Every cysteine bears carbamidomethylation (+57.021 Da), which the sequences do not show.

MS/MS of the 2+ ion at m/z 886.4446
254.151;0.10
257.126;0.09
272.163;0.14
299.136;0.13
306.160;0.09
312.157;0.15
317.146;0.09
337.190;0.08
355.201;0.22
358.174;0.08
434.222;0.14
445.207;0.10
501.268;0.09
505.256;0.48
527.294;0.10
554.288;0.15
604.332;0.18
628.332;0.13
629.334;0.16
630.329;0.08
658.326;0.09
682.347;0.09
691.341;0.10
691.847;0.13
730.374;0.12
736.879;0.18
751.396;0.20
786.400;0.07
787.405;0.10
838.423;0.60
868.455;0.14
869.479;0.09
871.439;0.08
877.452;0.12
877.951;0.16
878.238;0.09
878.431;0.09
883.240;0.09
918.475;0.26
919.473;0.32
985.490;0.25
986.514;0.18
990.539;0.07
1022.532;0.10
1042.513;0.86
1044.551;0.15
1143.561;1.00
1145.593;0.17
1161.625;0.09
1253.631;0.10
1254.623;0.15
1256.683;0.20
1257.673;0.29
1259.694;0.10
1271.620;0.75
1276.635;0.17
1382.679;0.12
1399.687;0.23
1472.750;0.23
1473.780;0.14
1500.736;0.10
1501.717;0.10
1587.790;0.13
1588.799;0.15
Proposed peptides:
1. AISTQQTGFSFVAQMR | 99%
PTMs: none | Theoretical neutral mass: 1770.8723 Da | Share of listed intensity explained: 64% | Backbone bonds with an ion: 13 of 15 | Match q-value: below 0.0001 | Source protein: Dipeptidase (MXAN_6589, Q1CY13) | Location: 349-364
Annotated peaks: 306.160 is y_2 | 434.222 is y_3 | 505.256 is y_4 | 604.332 is y_5 | 751.396 is y_6 | 838.423 is y_7 | 985.490 is y_8 | 1042.513 is y_9 | 1143.561 is y_10 | 1271.620 is y_11 | 1399.687 is y_12 | 1500.736 is y_13 | 1587.790 is y_14 | 272.163 is b_3 | 501.268 is b_5 | 629.334 is b_6 | 730.374 is b_7 | 787.405 is b_8 | 1253.631 is y_11-H2O | 1382.679 is y_12-NH3 | 691.341 is y_12-H2O++ | 254.151 is b_3-H2O | 355.201 is b_4-H2O | 877.452 is precursor-H2O++ | 257.126 is int. QQ | 299.136 is int. STQ-H2O | 317.146 is int. STQ | 358.174 is int. TQQ | 445.207 is int. STQQ | 691.847 is y_12-H2O++ 13C | 877.951 is precursor-H2O++ 13C | 1254.623 is y_11-H2O 13C | 1588.799 is y_14 13C

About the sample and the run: The sample was prepared from Myxococcus xanthus DK 1622. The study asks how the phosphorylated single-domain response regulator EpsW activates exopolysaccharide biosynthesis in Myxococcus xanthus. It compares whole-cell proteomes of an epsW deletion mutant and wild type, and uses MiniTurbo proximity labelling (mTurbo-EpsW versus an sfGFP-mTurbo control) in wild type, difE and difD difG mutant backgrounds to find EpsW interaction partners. Sample conditions: strain: DK1622 background; material: cells. The digestion used trypsin. Fragmentation: HCD; instrument: Orbitrap Exploris 480.